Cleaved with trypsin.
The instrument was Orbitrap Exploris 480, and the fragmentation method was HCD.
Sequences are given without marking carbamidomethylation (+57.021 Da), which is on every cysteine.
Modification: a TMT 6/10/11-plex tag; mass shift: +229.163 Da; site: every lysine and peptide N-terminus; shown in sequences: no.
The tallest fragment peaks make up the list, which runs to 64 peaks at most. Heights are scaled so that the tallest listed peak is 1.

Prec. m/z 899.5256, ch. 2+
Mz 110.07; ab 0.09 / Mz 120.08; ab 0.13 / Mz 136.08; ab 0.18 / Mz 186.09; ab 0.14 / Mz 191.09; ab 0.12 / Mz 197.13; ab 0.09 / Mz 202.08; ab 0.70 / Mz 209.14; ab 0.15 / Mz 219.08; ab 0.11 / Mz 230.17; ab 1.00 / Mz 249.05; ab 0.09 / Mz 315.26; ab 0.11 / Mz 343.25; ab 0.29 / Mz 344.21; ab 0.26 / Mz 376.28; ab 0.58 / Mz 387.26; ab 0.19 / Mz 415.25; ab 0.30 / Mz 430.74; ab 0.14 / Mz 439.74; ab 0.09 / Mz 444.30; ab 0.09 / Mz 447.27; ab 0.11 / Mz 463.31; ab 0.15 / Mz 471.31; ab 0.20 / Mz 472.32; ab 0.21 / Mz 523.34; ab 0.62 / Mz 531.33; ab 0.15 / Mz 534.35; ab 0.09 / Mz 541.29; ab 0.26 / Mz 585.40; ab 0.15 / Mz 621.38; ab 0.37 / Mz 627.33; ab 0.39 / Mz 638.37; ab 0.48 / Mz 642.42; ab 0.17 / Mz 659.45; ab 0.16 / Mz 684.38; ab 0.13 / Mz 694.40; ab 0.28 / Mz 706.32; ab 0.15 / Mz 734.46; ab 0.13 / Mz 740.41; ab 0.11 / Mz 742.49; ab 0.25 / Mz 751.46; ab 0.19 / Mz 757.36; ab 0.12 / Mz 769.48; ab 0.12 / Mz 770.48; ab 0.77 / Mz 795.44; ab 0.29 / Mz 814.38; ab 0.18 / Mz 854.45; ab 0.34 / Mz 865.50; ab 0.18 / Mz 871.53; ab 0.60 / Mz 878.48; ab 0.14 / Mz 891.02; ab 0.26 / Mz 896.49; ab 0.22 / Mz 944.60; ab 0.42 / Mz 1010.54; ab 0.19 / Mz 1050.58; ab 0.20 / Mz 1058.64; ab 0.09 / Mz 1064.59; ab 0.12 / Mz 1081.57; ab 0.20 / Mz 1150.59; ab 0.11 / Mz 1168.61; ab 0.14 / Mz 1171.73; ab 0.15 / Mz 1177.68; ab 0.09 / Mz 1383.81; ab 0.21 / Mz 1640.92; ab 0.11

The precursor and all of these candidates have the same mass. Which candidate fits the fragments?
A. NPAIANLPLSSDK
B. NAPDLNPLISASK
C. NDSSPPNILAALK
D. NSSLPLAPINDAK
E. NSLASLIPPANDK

B, namely NAPDLNPLISASK. Matched b and y ions stand at 2 for A, 16 for B, 2 for C, 2 for D and 2 for E.

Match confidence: almost certain
Labelled peaks: 230.17 = tag ion, 344.21 = b1, 376.28 = y1, 387.26 = a2, 415.25 = b2, 463.31 = y2, 534.35 = y3, 621.38 = y4, 627.33 = b4, 734.46 = y5, 740.41 = b5, 854.45 = b6, 891.02 = p-NH3^2+, 944.60 = y7, 1058.64 = y8, 1064.59 = b8, 1171.73 = y9, 1177.68 = b9, 1383.81 = y11